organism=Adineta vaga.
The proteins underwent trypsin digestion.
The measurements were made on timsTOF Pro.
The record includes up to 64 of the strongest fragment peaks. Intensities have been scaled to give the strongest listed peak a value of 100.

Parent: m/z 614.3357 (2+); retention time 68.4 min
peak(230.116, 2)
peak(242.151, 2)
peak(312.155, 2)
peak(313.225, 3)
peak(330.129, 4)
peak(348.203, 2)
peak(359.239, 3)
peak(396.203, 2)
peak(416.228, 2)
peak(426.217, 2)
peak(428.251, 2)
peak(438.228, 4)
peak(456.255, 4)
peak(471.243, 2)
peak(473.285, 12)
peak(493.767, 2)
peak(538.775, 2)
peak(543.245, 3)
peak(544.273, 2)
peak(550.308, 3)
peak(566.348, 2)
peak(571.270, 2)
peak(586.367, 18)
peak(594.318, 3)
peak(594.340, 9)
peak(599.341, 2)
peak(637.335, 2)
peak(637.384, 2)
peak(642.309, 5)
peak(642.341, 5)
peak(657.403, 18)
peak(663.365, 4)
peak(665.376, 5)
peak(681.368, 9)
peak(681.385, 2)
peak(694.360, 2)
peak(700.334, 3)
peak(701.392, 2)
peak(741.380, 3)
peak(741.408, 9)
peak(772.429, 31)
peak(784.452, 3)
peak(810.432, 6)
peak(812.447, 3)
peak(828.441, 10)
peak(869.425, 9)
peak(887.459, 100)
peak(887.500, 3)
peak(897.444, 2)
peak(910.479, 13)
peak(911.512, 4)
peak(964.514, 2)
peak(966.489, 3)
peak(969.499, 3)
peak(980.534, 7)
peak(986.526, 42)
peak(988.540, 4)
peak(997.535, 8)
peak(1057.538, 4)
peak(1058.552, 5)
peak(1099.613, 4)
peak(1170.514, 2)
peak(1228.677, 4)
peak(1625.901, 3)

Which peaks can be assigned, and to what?
359.24 [y3 +LAR], 473.29 [y4 +N], 586.37 [y5 +L], 657.40 [y6 +A], 772.43 [y7 +D], 887.46 [y8 +D], 986.53 [y9 +V], 493.77 [y9++], 1099.61 [y10 +L], 550.31 [y10++], 242.15 [b3 +AGL], 571.27 [b6 +VDD], 642.31 [b7 +A], 869.43 [b9 +LN], 456.26 [y4-NH3], 969.50 [y9-NH3], 964.51 [b10-H2O], 330.13 [int VDD]

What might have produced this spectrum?
AGLVDDALNLAR
Certainty: 0.99
Could also be: none

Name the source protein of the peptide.
Uncharacterized protein (XAT740_LOCUS34136, A0A815L8P7, Adineta ricciae), residues 1561 to 1572; it is shared, with other genes numbering 5.